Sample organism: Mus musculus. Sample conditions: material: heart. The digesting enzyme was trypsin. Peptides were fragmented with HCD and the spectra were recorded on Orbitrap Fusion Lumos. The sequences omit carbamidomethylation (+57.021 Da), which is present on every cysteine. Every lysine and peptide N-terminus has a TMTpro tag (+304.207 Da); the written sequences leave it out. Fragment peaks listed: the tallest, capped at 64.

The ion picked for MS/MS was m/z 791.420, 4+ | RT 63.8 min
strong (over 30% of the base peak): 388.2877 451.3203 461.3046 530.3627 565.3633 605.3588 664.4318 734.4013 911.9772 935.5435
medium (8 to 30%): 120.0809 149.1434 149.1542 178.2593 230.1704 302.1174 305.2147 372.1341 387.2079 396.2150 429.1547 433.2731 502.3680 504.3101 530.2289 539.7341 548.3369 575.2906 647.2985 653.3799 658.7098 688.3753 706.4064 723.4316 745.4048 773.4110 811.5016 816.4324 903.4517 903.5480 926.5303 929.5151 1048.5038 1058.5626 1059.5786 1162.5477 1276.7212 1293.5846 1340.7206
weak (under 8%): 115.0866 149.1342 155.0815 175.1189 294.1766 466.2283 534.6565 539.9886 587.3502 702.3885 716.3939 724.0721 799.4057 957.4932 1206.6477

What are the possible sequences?
- QATEGPCNMPKPGM(+15.99)LDFVNK [0.98]

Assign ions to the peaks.
- y2, 565.3633
- b4, 734.4013
- internal PK, 530.3627
- y1, 451.3203
- y3, 664.4318
- b3, 605.3588
- y11(2+), 935.5435
- b11(2+), 911.9772
- tag ion, 305.2147
- b1, 433.2731
- b2, 504.3101
- y11-CH4SO(2+), 903.5480
- y4, 811.5016
- internal PGM(+15.99)LD, 530.2289
- internal PCN, 372.1341
- b8, 1162.5477
- y9-CH4SO, 1276.7212
- internal PGM(+15.99), 302.1174
- y5, 926.5303
- internal PK-CO, 502.3680
- y9, 1340.7206
- b7, 1048.5038
- internal GPCN, 429.1547
- b9, 1293.5846
- a4, 706.4064
- b5-H2O, 773.4110
- y2-NH3, 548.3369
- imm(F), 120.0809
- b3-H2O, 587.3502
- b4-H2O, 716.3939
- internal GP, 155.0815

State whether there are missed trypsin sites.
None were missed.